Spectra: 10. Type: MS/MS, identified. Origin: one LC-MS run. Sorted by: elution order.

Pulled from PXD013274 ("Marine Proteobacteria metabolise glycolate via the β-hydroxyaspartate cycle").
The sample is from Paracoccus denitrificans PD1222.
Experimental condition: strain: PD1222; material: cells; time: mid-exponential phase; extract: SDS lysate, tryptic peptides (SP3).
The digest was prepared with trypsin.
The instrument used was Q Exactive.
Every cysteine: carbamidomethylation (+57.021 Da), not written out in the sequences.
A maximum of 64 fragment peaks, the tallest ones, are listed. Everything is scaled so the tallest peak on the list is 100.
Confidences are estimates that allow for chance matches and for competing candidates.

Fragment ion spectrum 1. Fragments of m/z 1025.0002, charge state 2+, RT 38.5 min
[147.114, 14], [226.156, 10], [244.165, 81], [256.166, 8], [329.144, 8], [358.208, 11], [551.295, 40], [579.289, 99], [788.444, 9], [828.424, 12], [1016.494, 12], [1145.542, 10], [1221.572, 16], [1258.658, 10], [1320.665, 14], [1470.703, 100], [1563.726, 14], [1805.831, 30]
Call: AALADHPDLTTDVNEQNPK (confidence 0.99)
Modified residues: none; Elemental formula: C86H137N25O33; Monoisotopic mass: 2047.9811 Da; Mass error: +2.3 ppm
Fragment matches: 147.114 y1 | 226.156 y2-H2O | 244.165 y2 | 256.166 b3 | 329.144 internal-DVN | 358.208 y3 | 551.295 a6 | 579.289 b6 | 828.424 y7 | 1016.494 parent-NH3^2 | 1145.542 y10 | 1221.572 b12 | 1470.703 y13 | 1563.726 b15 | 1805.831 b17

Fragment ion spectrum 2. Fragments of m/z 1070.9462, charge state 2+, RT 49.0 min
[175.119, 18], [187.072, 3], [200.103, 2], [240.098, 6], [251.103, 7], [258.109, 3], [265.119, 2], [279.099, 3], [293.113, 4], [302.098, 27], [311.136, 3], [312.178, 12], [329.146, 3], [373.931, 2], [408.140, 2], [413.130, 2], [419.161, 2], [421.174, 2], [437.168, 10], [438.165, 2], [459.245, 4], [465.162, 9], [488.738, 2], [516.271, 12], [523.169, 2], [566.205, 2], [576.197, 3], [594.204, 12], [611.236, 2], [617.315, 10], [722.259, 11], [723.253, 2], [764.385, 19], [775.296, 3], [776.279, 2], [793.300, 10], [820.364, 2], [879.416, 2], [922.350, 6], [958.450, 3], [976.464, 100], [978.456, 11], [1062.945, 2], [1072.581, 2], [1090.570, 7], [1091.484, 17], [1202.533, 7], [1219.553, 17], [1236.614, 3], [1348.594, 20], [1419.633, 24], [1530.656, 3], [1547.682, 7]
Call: ADDYEQAEQDPDFTGFHR (confidence 0.99)
Modified residues: none; Elemental formula: C92H125N25O35; Monoisotopic mass: 2139.8770 Da; Mass error: +0.4 ppm
Fragment matches: 175.119 y1 | 187.072 b2 | 200.103 internal-QA | 240.098 internal-EQ-H2O | 251.103 internal-DY-CO | 258.109 internal-EQ | 265.119 internal-YE-CO | 279.099 internal-DY | 293.113 internal-YE | 302.098 b3 | 311.136 internal-EQA-H2O | 312.178 y2 | 329.146 internal-EQA | 408.140 internal-DYE | 421.174 internal-YEQ | 437.168 a4 | 459.245 y3 | 465.162 b4 | 516.271 y4 | 523.169 internal-DDYE | 576.197 b5-H2O | 594.204 b5 | 617.315 y5 | 722.259 b6 | 764.385 y6 | 775.296 b7-H2O | 776.279 b7-NH3 | 793.300 b7 | 879.416 y7 | 922.350 b8 | 958.450 y8-H2O | 976.464 y8 | 1091.484 y9 | 1202.533 y10-NH3 | 1219.553 y10 | 1348.594 y11 | 1419.633 y12 | 1530.656 y13-NH3 | 1547.682 y13

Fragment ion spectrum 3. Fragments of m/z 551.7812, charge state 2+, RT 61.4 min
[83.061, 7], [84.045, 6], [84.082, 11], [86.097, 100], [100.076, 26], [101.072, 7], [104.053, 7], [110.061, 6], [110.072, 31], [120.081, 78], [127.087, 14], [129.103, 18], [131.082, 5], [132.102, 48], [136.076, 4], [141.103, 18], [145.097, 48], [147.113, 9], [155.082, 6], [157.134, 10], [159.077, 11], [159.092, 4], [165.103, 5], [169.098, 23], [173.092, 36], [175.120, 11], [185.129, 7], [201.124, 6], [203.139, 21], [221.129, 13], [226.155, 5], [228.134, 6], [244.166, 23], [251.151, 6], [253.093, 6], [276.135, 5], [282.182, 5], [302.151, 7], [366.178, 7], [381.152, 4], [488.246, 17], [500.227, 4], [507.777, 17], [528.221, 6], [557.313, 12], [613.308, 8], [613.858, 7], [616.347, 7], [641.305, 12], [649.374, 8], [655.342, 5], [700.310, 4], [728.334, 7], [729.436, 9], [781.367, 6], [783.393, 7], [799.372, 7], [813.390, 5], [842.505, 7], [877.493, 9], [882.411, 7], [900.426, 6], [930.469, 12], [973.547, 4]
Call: ATFQDHLSAL (confidence 0.99)
Modified residues: none; Elemental formula: C49H75N13O16; Monoisotopic mass: 1101.5455 Da; Mass error: +2.2 ppm
Fragment matches: 84.045 imm(Q-NH3) | 86.097 imm(L/I) | 101.072 imm(Q) | 110.072 imm(H) | 120.081 imm(F) | 131.082 internal-SA-CO | 132.102 y1 | 145.097 a2 | 155.082 b2-H2O | 159.077 internal-SA | 173.092 b2 | 185.129 y2-H2O | 201.124 internal-LS | 203.139 y2 | 251.151 internal-HL | 253.093 internal-DH | 276.135 internal-FQ | 302.151 b3-H2O | 366.178 internal-DHL | 381.152 internal-QDH | 528.221 internal-FQDH | 655.342 y6 | 700.310 b6 | 783.393 y7 | 813.390 b7 | 882.411 b8-H2O | 900.426 b8 | 930.469 y8

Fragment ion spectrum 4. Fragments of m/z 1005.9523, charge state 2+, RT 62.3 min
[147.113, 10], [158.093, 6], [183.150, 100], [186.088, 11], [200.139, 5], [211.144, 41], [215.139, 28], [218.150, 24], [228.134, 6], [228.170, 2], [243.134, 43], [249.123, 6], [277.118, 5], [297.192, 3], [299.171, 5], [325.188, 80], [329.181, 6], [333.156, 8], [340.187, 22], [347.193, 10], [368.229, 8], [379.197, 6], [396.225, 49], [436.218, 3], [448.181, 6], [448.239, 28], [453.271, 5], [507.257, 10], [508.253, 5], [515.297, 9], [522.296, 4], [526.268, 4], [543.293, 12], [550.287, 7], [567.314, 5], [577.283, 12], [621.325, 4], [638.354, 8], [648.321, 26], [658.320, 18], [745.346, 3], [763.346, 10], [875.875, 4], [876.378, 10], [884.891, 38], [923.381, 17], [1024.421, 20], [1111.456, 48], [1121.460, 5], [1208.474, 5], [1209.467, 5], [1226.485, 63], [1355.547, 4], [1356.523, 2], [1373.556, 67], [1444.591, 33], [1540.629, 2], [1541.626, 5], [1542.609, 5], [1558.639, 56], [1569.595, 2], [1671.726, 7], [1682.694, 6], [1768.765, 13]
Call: IEPINAFDSTCDAETEAK (confidence 0.99)
Modified residues: only the fixed ones; Elemental formula: C84H131N21O34S; Monoisotopic mass: 2009.8888 Da; Mass error: +0.6 ppm
Fragment matches: 147.113 y1 | 158.093 internal-NA-CO | 183.150 internal-PI-CO | 186.088 internal-NA | 200.139 y2-H2O | 211.144 internal-PI | 215.139 a2 | 218.150 y2 | 228.134 internal-IN | 243.134 b2 | 299.171 internal-INA | 325.188 internal-PIN | 329.181 y3-H2O | 333.156 internal-NAF | 340.187 b3 | 347.193 y3 | 396.225 internal-PINA | 448.181 internal-NAFD | 448.239 y4 | 453.271 b4 | 543.293 internal-PINAF | 550.287 b5-NH3 | 567.314 b5 | 577.283 y5 | 621.325 b6-NH3 | 638.354 b6 | 648.321 y6 | 658.320 internal-PINAFD | 763.346 y7 | 876.378 y16-NH3^2 | 884.891 y16^2 | 923.381 y8 | 1024.421 y9 | 1111.456 y10 | 1208.474 y11-H2O | 1209.467 y11-NH3 | 1226.485 y11 | 1355.547 y12-H2O | 1356.523 y12-NH3 | 1373.556 y12 | 1444.591 y13 | 1540.629 y14-H2O | 1558.639 y14 | 1671.726 y15 | 1768.765 y16

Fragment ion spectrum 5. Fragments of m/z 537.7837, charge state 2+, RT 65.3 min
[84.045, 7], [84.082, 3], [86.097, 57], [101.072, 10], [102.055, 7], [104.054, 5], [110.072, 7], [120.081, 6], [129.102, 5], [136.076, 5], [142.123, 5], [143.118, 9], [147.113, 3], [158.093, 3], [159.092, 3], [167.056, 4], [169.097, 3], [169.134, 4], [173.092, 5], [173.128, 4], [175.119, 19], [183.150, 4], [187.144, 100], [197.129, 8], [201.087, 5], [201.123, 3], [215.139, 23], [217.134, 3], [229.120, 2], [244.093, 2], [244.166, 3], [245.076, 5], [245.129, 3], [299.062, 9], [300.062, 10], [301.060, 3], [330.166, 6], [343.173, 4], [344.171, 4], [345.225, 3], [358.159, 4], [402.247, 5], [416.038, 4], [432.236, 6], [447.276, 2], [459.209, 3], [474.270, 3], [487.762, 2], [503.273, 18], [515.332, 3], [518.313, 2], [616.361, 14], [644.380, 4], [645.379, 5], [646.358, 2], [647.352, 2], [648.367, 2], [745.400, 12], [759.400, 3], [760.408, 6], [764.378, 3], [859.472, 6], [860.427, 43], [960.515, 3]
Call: TLDEIAAWR (confidence 0.99)
Modified residues: none; Elemental formula: C48H75N13O15; Monoisotopic mass: 1073.5506 Da; Mass error: +2.1 ppm
Fragment matches: 84.045 imm(E-H2O) | 86.097 imm(L/I) | 102.055 imm(E) | 158.093 y1-NH3 | 159.092 imm(W) | 175.119 y1 | 187.144 a2 | 197.129 b2-H2O | 201.123 internal-LD-CO | 215.139 b2 | 229.120 internal-LD | 245.076 internal-DE | 330.166 b3 | 344.171 y2-NH3 | 358.159 internal-LDE | 432.236 y3 | 459.209 b4 | 503.273 y4 | 616.361 y5 | 745.400 y6 | 860.427 y7

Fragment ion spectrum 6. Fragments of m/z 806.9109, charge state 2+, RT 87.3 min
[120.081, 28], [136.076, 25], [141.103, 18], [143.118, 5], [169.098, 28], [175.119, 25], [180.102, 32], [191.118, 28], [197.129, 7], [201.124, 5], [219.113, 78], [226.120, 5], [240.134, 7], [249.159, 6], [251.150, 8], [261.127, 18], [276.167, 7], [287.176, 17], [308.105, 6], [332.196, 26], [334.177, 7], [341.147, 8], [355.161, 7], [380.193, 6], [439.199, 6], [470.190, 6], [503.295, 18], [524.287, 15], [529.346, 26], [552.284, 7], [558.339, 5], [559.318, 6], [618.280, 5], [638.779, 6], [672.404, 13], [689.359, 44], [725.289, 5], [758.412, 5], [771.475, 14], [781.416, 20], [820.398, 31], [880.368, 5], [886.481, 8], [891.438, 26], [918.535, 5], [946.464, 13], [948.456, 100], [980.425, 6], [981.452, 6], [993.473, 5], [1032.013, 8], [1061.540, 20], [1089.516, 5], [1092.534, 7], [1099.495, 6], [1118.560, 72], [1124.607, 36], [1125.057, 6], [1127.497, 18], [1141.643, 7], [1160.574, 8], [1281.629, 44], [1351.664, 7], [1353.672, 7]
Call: AFIYGLGAMGEAGVTR (confidence 0.99)
Modified residues: none; Elemental formula: C72H113N19O21S; Monoisotopic mass: 1611.8079 Da; Mass error: -0.4 ppm
Fragment matches: 120.081 imm(F) | 136.076 imm(Y) | 175.119 y1 | 191.118 a2 | 201.124 internal-VT | 219.113 b2 | 276.167 y2 | 332.196 b3 | 334.177 internal-IYG | 503.295 y5 | 524.287 a5 | 552.284 b5 | 689.359 y7 | 820.398 y8 | 891.438 y9 | 948.456 y10 | 1061.540 y11 | 1118.560 y12 | 1281.629 y13

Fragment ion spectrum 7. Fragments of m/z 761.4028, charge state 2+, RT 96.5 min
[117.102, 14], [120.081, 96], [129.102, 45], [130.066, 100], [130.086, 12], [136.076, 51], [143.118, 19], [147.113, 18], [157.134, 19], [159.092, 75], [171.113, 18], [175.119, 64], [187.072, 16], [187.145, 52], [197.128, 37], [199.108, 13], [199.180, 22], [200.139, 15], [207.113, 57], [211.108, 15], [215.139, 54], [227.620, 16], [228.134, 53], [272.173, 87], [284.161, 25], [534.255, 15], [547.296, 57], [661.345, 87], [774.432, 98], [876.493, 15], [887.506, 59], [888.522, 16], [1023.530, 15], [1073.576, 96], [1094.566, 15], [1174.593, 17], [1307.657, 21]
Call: LTSFGEIINPAGFR (confidence 0.90)
Modified residues: none; Elemental formula: C70H108N18O20; Monoisotopic mass: 1520.7987 Da; Mass error: -5.0 ppm
Fragment matches: 120.081 imm(F) | 175.119 y1 | 187.072 internal-GE | 187.145 a2 | 197.128 b2-H2O | 200.139 internal-IN-CO | 215.139 b2 | 228.134 internal-IN | 284.161 b3-H2O | 547.296 y5 | 661.345 y6 | 774.432 y7 | 887.506 y8 | 1073.576 y10 | 1307.657 y12

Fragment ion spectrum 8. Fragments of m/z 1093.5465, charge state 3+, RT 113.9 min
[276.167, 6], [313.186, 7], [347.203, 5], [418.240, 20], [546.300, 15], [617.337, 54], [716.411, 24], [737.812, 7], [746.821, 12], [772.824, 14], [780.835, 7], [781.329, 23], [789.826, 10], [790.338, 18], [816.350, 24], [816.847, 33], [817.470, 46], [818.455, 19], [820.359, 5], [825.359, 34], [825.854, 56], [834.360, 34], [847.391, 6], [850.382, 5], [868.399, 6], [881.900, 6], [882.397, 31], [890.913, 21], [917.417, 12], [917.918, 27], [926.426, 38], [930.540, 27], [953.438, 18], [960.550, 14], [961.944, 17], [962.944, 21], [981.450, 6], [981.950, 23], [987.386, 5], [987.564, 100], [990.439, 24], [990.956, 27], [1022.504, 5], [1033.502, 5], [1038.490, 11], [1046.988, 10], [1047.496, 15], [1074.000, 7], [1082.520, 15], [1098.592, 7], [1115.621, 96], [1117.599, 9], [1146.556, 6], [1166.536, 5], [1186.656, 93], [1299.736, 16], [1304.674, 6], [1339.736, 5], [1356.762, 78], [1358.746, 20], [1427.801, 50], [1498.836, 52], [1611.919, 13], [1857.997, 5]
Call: QQTHNTHGTGCSLSSAIAAGLAQGLTVAQAATR (confidence 0.99)
Modified residues: only the fixed ones; Elemental formula: C134H224N46O48S; Monoisotopic mass: 3277.6222 Da; Mass error: -1.4 ppm
Fragment matches: 276.167 y2 | 313.186 internal-LAQ | 347.203 y3 | 418.240 y4 | 546.300 y5 | 617.337 y6 | 716.411 y7 | 746.821 b14-NH3^2 | 790.338 b15-NH3^2 | 825.359 b16-H2O^2 | 825.854 b16-NH3^2 | 834.360 b16^2 | 847.391 b7 | 881.900 b17-H2O^2 | 882.397 b17-NH3^2 | 890.913 b17^2 | 917.417 b18-H2O^2 | 917.918 b18-NH3^2 | 926.426 b18^2 | 930.540 y9 | 953.438 b19-NH3^2 | 961.944 b19^2 | 981.450 b20-H2O^2 | 981.950 b20-NH3^2 | 987.564 y10 | 1038.490 b21-NH3^2 | 1046.988 b21^2 | 1047.496 b21^2 13C | 1074.000 b22-NH3^2 | 1082.520 b22^2 | 1098.592 y11-NH3 | 1115.621 y11 | 1146.556 b23^2 | 1166.536 b24-NH3^2 | 1186.656 y12 | 1299.736 y13 | 1339.736 y14-NH3 | 1356.762 y14 | 1427.801 y15 | 1498.836 y16 | 1611.919 y17

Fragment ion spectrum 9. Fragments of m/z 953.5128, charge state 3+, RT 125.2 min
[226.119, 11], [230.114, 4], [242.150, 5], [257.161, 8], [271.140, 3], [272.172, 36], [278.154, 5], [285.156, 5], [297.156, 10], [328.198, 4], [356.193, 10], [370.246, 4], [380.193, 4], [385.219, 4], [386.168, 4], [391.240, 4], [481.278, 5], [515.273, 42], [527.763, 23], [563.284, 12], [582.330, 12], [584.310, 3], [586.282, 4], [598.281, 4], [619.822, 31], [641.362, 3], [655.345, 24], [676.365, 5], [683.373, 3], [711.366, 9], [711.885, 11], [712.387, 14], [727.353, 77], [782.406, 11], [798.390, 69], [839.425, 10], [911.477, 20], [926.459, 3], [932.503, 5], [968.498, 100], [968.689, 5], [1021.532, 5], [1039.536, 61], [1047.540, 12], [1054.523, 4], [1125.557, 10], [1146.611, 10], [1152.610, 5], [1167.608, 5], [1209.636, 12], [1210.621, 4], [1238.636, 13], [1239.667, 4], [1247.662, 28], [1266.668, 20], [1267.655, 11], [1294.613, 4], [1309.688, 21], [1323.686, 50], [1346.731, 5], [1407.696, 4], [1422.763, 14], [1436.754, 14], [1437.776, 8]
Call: LAPQATEAGSLQAALIGGGLAGIAPDGWPR (confidence 0.99)
Modified residues: none; Elemental formula: C127H204N36O39; Monoisotopic mass: 2857.5086 Da; Mass error: +2.8 ppm
Fragment matches: 226.119 internal-PQ | 242.150 internal-LQ | 271.140 internal-QAA | 272.172 y2 | 285.156 internal-IGGG | 297.156 internal-APQ | 481.278 b5 | 515.273 y4 | 582.330 b6 | 598.281 internal-PQATEA | 683.373 a7 | 711.366 b7 | 727.353 y6 | 782.406 b8 | 798.390 y7 | 839.425 b9 | 911.477 y8 | 926.459 b10 | 968.498 y9 | 1021.532 b11-H2O | 1039.536 b11 | 1152.610 y11 | 1167.608 b12 | 1209.636 y12 | 1238.636 b13 | 1266.668 y13 | 1309.688 b14 | 1323.686 y14 | 1422.763 b15 | 1436.754 y15

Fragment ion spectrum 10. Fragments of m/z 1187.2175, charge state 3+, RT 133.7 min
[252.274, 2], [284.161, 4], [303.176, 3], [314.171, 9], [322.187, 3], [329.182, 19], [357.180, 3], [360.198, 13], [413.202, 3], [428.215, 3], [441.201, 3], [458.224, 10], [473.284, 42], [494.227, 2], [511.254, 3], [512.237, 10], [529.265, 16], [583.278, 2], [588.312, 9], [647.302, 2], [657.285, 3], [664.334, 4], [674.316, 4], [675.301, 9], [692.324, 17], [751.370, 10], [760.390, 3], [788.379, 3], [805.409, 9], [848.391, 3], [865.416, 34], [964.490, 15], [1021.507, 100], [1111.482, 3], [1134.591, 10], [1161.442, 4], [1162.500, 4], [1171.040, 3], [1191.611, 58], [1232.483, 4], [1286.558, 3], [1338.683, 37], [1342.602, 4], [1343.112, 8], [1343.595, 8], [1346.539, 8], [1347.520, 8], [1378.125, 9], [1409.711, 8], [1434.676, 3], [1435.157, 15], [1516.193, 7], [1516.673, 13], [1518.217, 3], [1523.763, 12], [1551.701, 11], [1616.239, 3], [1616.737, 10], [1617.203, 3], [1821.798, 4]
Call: TNLEAYIANNDRDSNETDNAFGIGVNYDLGGAR (confidence 0.99)
Modified residues: none; Elemental formula: C149H227N45O57; Monoisotopic mass: 3558.6247 Da; Mass error: +1.7 ppm
Fragment matches: 303.176 y3 | 314.171 internal-LEA | 329.182 b3 | 357.180 internal-NLE | 360.198 y4 | 428.215 internal-NLEA | 441.201 b4-NH3 | 458.224 b4 | 473.284 y5 | 511.254 y10^2 | 512.237 b5-NH3 | 529.265 b5 | 588.312 y6 | 664.334 a6 | 674.316 b6-H2O | 675.301 b6-NH3 | 692.324 b6 | 751.370 y7 | 788.379 b7-NH3 | 805.409 b7 | 848.391 y8-NH3 | 865.416 y8 | 964.490 y9 | 1021.507 y10 | 1111.482 b20^2 | 1134.591 y11 | 1171.040 y22^2 | 1191.611 y12 | 1338.683 y13 | 1342.602 y25^2 | 1343.112 y25^2 13C | 1378.125 y26^2 | 1409.711 y14 | 1434.676 y27^2 | 1516.193 y28^2 | 1523.763 y15 | 1551.701 y29^2 | 1616.239 y30^2 | 1616.737 y30^2 13C